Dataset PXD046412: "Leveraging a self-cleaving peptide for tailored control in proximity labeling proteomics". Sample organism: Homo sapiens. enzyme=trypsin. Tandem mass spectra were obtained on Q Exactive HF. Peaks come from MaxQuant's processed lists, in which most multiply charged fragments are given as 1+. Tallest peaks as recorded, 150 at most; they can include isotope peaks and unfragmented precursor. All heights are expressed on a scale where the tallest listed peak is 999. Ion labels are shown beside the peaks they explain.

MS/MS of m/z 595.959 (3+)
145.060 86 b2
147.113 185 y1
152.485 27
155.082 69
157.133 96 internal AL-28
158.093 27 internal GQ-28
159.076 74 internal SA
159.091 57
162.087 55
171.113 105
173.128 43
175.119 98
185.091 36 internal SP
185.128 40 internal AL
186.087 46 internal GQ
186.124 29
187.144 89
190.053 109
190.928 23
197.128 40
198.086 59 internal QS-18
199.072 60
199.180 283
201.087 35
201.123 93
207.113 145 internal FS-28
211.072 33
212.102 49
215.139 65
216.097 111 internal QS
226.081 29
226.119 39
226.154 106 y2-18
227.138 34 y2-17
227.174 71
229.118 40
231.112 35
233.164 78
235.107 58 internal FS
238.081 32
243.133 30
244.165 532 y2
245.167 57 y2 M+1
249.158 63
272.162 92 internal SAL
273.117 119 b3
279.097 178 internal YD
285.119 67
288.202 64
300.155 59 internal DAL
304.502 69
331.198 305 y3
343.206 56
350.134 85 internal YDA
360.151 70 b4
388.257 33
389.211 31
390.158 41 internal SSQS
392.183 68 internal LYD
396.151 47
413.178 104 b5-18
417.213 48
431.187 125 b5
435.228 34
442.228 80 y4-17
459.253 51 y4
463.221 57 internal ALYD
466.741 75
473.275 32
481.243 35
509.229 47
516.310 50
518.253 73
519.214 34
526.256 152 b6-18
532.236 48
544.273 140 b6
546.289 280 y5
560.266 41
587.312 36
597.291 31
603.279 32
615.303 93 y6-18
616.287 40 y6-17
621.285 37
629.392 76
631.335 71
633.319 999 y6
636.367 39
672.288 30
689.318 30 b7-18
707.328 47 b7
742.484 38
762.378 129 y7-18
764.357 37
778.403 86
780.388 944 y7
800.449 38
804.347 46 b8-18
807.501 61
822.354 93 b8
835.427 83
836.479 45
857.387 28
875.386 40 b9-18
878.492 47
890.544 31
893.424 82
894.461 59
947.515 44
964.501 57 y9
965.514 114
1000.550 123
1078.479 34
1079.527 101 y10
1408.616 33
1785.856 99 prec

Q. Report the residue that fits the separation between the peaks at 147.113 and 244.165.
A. The peaks are 97.052 apart, matching proline (P) with residue mass 97.053.

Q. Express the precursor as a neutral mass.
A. 1784.855 Da, where the mass equals 3 times (m/z − 1.00728).

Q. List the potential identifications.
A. SGQSALYDALFSSQSPK
P(correct): 99%
Next best: none found

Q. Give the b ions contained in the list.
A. b2, b3, b4, b5, b6, b7 and b8.